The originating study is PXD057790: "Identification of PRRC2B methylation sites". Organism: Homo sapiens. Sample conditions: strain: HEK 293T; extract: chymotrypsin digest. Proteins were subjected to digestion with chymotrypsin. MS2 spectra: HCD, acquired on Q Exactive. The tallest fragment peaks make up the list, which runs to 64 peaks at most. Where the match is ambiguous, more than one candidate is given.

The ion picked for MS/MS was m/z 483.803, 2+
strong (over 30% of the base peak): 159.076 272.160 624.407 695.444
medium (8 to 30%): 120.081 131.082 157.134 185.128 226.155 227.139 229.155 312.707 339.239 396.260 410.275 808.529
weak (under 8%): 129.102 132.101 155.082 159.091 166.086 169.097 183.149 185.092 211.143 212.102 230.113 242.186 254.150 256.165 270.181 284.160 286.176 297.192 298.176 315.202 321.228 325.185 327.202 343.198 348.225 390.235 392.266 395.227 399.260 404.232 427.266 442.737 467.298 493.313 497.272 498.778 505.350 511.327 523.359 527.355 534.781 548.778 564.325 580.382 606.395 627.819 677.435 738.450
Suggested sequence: SALAPKIGPL
ID confidence: high
PTMs: none; Formula: C45H79N11O12; Calculated mass: 965.5910 Da; Bonds covered: 8 of 9; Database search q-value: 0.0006; Precursor neutral mass: 965.591 Da; Order not fixed by the main ion series: S1-A2
Identified fragments: 131.08 a2, 132.10 y1, 155.08 int(GP), 157.13 int(AL-CO), 159.08 b2, 169.10 int(AP), 185.13 int(AL), 211.14 y2-H2O, 226.16 int(PK), 229.16 y2, 242.19 int(KI), 254.15 b3-H2O, 256.17 int(ALA), 272.16 b3, 286.18 y3, 297.19 int(APK), 312.71 y6²⁺, 315.20 a4, 325.19 b4-H2O, 339.24 int(PKI), 343.20 b4, 348.23 y7²⁺, 396.26 int(PKIG), 399.26 y4, 410.28 int(LAPK), 493.31 int(PKIGP), 527.36 y5, 624.41 y6, 695.44 y7, 738.45 b8, 808.53 y8